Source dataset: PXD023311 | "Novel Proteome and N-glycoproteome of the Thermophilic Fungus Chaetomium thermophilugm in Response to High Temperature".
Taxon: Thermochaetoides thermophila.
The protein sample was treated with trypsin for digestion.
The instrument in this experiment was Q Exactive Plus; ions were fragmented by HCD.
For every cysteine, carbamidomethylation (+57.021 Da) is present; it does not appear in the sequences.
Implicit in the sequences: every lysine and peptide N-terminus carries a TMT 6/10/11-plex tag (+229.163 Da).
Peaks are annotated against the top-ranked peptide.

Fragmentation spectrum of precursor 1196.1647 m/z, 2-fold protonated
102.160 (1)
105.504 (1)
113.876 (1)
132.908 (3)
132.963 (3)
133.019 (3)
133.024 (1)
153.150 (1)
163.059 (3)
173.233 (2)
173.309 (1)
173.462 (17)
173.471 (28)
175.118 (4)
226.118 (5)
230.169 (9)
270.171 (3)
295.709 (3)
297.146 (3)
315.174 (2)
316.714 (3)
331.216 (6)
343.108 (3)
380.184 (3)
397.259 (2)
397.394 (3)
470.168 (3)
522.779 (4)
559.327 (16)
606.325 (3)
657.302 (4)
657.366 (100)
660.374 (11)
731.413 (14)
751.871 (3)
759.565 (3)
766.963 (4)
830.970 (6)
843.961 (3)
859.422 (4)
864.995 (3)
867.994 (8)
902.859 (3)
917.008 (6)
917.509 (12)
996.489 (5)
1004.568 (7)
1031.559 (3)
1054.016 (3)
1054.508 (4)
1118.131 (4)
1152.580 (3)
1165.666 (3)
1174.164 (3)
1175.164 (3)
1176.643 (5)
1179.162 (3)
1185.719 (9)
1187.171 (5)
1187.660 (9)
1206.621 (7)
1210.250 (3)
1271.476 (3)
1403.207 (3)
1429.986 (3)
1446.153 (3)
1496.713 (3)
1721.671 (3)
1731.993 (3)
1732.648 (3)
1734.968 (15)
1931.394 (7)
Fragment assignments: 657.366 (y(6)), 559.327 (b(3)), 1734.968 (b(12)), 731.413 (b(5)), 917.509 (y(15)^2+i), 660.374 (b(4)), 1187.660 (prec-NH3^2), 230.169 (whole tag), 1185.719 (b(7)), 867.994 (b(12)^2), 1206.621 (y(11)), 331.216 (b(1)), 830.970 (y(13)^2), 917.008 (y(15)^2), 1187.171 (prec-H2O^2), 996.489 (y(9)), 226.118 (internal PQ), 859.422 (y(8)), 175.118 (y(1)), 766.963 (b(10)^2), 315.174 (y(3)-H2O)
Candidates:
#1 TIDTAPKPIHSDPQVASR	0.90
Modifications: only the fixed ones
Theoretical neutral mass: 2390.3324 Da
Mass error: -7.3 ppm
Source protein: O-methyltransferase C-terminal domain-containing protein (CTHT_0014040, G0S1L6)
Location: 369-386
Neutral mass: 2390.315 Da